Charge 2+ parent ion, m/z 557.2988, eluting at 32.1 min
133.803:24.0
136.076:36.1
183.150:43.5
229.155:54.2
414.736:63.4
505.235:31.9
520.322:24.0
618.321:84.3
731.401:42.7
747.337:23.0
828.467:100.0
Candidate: ADVPLLSNER (very likely, 90%)
Mods: none; Molecular formula: C47H80N14O17; Precursor error: +0.4 ppm; Cleavages seen: 4 of 9; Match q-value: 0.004; Peptide ends: one end was not made by the enzyme; Stretches of unproven order: A1-V3, S7-R10
Ions assigned:
* 828.467 = y7
* 618.321 = y5
* 414.736 = y7 2+
* 731.401 = y6
* 505.235 = y4

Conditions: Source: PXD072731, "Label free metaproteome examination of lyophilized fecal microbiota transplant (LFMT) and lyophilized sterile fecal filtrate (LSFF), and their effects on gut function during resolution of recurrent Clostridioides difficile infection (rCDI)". Sample from Homo sapiens. Digestion was done with trypsin. Instrument = Orbitrap Exploris 480; fragmentation = HCD.